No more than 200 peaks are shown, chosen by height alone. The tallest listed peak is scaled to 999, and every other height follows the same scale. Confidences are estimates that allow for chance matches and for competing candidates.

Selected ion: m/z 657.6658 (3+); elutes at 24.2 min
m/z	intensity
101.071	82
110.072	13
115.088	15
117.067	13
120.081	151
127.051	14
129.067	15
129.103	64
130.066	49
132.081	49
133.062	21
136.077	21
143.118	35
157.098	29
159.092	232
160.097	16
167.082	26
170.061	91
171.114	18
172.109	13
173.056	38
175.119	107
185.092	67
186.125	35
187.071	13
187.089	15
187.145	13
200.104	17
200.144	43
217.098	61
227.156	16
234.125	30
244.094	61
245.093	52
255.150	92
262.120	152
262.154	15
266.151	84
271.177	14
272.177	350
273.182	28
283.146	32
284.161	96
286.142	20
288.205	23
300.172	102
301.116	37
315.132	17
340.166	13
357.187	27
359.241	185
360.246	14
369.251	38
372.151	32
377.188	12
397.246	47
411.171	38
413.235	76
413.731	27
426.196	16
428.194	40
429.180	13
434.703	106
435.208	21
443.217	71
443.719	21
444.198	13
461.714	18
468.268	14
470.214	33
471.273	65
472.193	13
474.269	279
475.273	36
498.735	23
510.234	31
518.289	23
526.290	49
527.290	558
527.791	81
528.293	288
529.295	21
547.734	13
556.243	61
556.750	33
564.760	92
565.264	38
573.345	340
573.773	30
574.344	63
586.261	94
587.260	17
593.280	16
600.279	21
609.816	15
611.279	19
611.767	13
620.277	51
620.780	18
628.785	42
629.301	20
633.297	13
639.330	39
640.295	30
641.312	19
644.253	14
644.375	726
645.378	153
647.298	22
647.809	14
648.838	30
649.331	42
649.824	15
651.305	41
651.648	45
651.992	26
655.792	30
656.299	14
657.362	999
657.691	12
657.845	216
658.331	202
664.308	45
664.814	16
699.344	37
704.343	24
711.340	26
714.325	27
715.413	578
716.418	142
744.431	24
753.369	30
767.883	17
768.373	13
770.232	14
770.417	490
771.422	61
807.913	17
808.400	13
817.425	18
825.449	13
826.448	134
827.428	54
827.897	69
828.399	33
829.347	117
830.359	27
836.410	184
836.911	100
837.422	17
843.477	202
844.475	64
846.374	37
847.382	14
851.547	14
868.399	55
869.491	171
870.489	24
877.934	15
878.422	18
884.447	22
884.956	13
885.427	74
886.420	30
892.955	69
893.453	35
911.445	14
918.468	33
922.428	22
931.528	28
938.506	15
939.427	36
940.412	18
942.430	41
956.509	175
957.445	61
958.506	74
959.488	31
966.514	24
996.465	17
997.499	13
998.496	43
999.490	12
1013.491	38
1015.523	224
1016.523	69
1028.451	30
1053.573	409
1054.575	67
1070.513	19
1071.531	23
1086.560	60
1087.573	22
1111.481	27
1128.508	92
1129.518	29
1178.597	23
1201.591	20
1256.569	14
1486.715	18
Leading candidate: WLGKGNNDAGDQAAVDALR, probability 99%
Elemental formula: C83H131N27O29; Intensity explained: 47%; Bonds covered: 14 of 18; Protein: Fructose-1,6-bisphosphatase (glpX, Q72BU5); Protein's organism: Nitratidesulfovibrio vulgaris; Order not fixed by the main ion series: G3-N7
Fragment annotation: 101.071: immonium Q, 129.067: internal AG, 143.118: internal LG-CO, 159.092: immonium W, 160.097: immonium W isotope, 171.114: internal LG, 172.109: internal QA-CO, 173.056: internal GD, 175.119: y_1, 186.125: internal GK, 187.071: internal DA, 200.104: internal QA, 244.094: internal DQ, 271.177: y_2-NH3, 272.177: a_2, 273.182: a_2 isotope, 286.142: internal AVD, 288.205: y_2, 300.172: b_2, 301.116: internal NDA, 315.132: internal DQA, 357.187: internal GKGN, 359.241: y_3, 360.246: y_3 isotope, 372.151: internal AGDQ, 377.188: b_7-NH3(2+), 413.235: y_8-H2O(2+), 413.731: y_8-NH3(2+), 434.703: b_8-NH3(2+), 435.208: b_8-NH3(2+) isotope, 443.217: b_8(2+), 443.719: b_8(2+) isotope, 468.268: b_4-NH3, 474.269: y_4, 475.273: y_4 isotope, 498.735: b_10-NH3(2+), 556.243: b_11-NH3(2+), 564.760: b_11(2+), 565.264: b_11(2+) isotope, 573.345: y_5, 574.344: y_5 isotope, 620.277: b_12-NH3(2+), 620.780: b_12-NH3(2+) isotope, 628.785: b_12(2+), 639.330: b_6-NH3, 644.375: y_6, 645.378: y_6 isotope, 651.992: parent-NH3(3+), 655.792: b_13-NH3(2+), 656.299: b_13-NH3(2+) isotope, 664.308: b_13(2+), 664.814: b_13(2+) isotope, 715.413: y_7, 716.418: y_7 isotope, 753.369: b_7-NH3, 826.448: y_8-NH3, 827.897: y_17-NH3(2+), 828.399: y_17-NH3(2+) isotope, 836.410: y_17(2+), 836.911: y_17(2+) isotope, 843.477: y_8, 844.475: y_8 isotope, 868.399: b_8-NH3, 884.447: y_18-NH3(2+), 884.956: y_18-NH3(2+) isotope, 885.427: b_8, 892.955: y_18(2+), 893.453: y_18(2+) isotope, 958.506: y_9, 996.465: b_10-NH3, 998.496: y_10-NH3, 1013.491: b_10, 1015.523: y_10, 1016.523: y_10 isotope, 1086.560: y_11, 1111.481: b_11-NH3, 1128.508: b_11, 1129.518: b_11 isotope, 1201.591: y_12, 1256.569: b_12
Likely co-fragmented peptide: FNPSVIEGPAGAR [z=2] - 262.120: b_2, 471.273: y_5, 528.293: y_6, 770.417: y_8, 869.491: y_9, 1053.573: y_11

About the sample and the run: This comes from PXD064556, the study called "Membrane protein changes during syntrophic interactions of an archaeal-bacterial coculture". Species in the dataset: Nitratidesulfovibrio vulgaris str. Hildenborough and Methanococcus maripaludis S2. Sample conditions: material: whole cells; medium: CCMA medium, anaerobic, 37 °C; time: stationary phase. Proteins were digested with trypsin. Acquisition details: instrument Orbitrap Exploris 480, fragmentation HCD.